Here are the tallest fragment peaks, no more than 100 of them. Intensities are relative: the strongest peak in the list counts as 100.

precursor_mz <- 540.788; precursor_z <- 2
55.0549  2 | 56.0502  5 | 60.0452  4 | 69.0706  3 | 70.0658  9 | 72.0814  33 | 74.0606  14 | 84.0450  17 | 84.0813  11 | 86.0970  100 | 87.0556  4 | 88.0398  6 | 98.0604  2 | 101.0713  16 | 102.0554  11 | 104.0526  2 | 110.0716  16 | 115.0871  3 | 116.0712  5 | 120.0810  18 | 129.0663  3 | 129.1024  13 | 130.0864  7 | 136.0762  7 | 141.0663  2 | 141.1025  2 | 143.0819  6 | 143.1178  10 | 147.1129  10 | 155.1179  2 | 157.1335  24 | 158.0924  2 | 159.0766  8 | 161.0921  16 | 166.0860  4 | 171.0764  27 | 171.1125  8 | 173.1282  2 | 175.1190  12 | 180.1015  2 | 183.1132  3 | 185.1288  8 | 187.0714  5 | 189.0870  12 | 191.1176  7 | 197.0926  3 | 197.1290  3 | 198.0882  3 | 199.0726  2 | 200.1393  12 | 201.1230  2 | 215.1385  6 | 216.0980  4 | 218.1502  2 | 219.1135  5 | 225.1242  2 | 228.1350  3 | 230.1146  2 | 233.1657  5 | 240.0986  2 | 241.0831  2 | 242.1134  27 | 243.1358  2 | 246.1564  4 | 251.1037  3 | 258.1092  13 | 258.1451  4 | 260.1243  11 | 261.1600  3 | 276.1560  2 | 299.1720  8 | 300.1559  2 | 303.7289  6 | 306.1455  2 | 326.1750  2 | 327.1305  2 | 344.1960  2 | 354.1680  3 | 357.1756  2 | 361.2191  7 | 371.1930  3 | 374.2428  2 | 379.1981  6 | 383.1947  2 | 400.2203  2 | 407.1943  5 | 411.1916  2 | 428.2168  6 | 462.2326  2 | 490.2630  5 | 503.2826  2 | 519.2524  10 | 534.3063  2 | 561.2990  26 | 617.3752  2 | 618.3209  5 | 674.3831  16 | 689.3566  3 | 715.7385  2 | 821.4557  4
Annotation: 175.1190 = y(1) +R, 361.2191 = y(3) +SV, 490.2630 = y(4) +E, 561.2990 = y(5) +A, 674.3831 = y(6) +I, 821.4557 = y(7) +F, 189.0870 = b(2) +TS, 260.1243 = b(3) +A, 407.1943 = b(4) +F, 158.0924 = y(1)-NH3, 344.1960 = y(3)-NH3, 171.0764 = b(2)-H2O, 242.1134 = b(3)-H2O, 74.0606 = a(1), 161.0921 = a(2), 379.1981 = a(4), 141.0663 = int. SA-H2O, 157.1335 = int. IA-CO, 159.0766 = int. SA, 185.1288 = int. IA, 191.1176 = int. AF-CO, 219.1135 = int. AF, 233.1657 = int. FI-CO, 261.1600 = int. FI, 306.1455 = int. SAF, 60.0452 = immonium S, 72.0814 = immonium V, 84.0450 = immonium E-H2O, 86.0970 = immonium L/I, 102.0554 = immonium E, 120.0810 = immonium F
Assignment: TSAFIAESVR
Reliability: 99%
Could also be: n/a
PTMs: none | Matched intensity: 59% | Cleavages seen: 7 of 9 | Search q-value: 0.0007 | Precursor neutral mass: 1079.561 Da | Specificity: one end was not made by the enzyme | Residues the ladder does not order: T1-S2, S8-V9

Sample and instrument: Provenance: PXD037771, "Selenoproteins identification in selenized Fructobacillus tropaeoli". The sample was taken from Fructobacillus tropaeoli. Recorded for this sample: strain: CRL 2034; material: cell-free extract; medium: MRSf; time: 24 h growth; extract: size-exclusion chromatography selenium peak fraction, trypsin digest. Enzyme: trypsin. The instrument was Q Exactive HF, and the fragmentation method was HCD.